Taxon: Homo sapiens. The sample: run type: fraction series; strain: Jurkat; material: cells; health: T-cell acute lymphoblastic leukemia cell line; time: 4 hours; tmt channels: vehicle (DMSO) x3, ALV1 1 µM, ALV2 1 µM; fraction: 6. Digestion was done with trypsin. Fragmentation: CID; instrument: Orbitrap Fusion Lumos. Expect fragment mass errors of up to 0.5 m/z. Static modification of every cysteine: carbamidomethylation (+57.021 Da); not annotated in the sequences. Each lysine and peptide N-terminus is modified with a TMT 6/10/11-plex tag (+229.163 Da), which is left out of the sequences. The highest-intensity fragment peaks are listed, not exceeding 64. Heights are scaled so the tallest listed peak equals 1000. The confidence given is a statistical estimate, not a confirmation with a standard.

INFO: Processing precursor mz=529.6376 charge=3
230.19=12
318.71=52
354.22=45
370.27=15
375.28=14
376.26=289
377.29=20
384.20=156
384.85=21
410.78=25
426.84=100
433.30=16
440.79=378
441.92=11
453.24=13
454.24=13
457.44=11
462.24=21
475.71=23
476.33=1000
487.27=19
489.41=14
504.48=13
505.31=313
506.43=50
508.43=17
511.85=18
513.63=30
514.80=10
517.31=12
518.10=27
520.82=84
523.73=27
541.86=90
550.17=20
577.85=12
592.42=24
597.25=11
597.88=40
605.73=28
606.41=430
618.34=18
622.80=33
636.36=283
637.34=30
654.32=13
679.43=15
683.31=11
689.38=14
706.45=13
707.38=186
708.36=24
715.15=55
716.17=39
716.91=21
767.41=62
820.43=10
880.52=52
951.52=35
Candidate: HSAELIAMEK [99%]
Molecular formula: C64[13C]8H121N15[15N]2O20S | Calculated monoisotopic mass: 1585.8904 Da | Bonds covered: 5 of 9 | Protein's organism: Homo sapiens | Observed mass: 1585.891 Da | Residues the ladder does not order: H1-L5
What each peak is: 376.26: y1 | 505.31: y2 | 636.36: y3 | 707.38: y4 | 354.22: y4 2+ | 820.43: y5 | 410.78: y5 2+ | 767.41: b5 | 384.20: b5 2+ | 880.52: b6 | 440.79: b6 2+ | 951.52: b7 | 476.33: b7 2+ | 541.86: b8 2+ | 606.41: b9 2+ | 377.29: y1 isotope | 506.43: y2 isotope | 637.34: y3 isotope | 708.36: y4 isotope